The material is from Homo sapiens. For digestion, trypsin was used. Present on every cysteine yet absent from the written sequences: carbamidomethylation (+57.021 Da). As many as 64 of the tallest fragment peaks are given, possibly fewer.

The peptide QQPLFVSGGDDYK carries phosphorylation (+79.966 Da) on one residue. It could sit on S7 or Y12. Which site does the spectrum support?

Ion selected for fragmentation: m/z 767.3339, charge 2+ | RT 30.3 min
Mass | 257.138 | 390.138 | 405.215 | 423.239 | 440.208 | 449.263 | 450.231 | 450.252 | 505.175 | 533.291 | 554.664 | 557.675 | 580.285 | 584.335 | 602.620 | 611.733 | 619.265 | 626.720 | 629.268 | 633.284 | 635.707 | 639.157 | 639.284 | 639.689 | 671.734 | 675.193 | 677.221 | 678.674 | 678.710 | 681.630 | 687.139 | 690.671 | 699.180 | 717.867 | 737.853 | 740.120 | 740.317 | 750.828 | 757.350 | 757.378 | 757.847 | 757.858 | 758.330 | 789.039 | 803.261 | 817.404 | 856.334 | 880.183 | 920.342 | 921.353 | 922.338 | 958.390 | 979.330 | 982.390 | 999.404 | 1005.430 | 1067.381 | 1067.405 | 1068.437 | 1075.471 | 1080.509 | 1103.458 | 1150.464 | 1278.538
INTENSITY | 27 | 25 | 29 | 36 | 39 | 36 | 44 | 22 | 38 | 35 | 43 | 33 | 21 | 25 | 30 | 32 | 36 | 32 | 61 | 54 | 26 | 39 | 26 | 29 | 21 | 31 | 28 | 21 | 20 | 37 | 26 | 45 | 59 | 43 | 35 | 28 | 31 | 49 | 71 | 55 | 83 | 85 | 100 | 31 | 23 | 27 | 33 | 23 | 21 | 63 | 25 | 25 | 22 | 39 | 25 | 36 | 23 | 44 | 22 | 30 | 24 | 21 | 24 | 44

Answer: Y12 (QQPLFVSGGDDY(+79.97)K). Y12, not S7, is consistent with y2+ at 390.138, y3+ at 505.175 and y5+ at 677.221.

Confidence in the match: 0.99
Assigned peaks: 390.138 is y2+; 450.231 is b4-NH3+; 505.175 is y3+; 639.284 is y11++; 677.221 is y5+; 758.330 is prec-H2O++; 803.261 is y7-H2O+; 920.342 is y8+; 1067.405 is y9+